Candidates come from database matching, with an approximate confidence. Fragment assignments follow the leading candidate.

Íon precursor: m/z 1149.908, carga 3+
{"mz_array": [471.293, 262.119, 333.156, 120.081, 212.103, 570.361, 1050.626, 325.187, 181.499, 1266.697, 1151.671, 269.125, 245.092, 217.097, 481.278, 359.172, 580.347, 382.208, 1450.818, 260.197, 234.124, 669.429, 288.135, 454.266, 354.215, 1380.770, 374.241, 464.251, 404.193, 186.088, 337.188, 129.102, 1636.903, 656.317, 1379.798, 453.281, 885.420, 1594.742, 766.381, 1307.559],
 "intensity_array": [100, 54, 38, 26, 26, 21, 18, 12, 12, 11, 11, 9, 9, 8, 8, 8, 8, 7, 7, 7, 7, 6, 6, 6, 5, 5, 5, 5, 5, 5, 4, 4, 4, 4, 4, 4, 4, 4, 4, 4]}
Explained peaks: {"260.197": "y(2)", "374.241": "y(3)", "471.293": "y(4)", "570.361": "y(5)", "669.429": "y(6)", "1050.626": "y(10)", "1151.671": "y(11)", "1266.697": "y(12)", "1379.798": "y(13)", "1450.818": "y(14)", "1636.903": "y(16)", "262.119": "b(2)", "333.156": "b(3)", "404.193": "b(4)", "1594.742": "b(31)++", "129.102": "y(1)-H2O", "453.281": "y(4)-H2O", "454.266": "y(4)-NH3", "245.092": "b(2)-NH3", "234.124": "a(2)", "186.088": "internal NA", "212.103": "internal PN", "269.125": "internal PNG", "325.187": "internal PNI", "382.208": "internal PNGL", "481.278": "internal PNGLV", "580.347": "internal PNGLVV", "120.081": "Imm-F"}
Assignment: FNAATGDSYTQFGSHNISVAIDTPNGLVVPNIK
Certainty: 0.90
PTMs: none
Formula: C153H235N41O50
Calculated mass: 3446.7106 Da
Share of listed intensity explained: 86%
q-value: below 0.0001
Protein: Dihydrolipoamide acetyltransferase component of pyruvate dehydrogenase complex (TGME49_319920, A0A125YJJ9)
Position in protein: 508-540
Organism: Toxoplasma gondii

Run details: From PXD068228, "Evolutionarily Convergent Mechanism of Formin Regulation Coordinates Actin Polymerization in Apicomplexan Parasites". Sample species: Toxoplasma gondii ME49. Proteolysis was carried out with trypsin. Acquisition was done on Orbitrap Eclipse.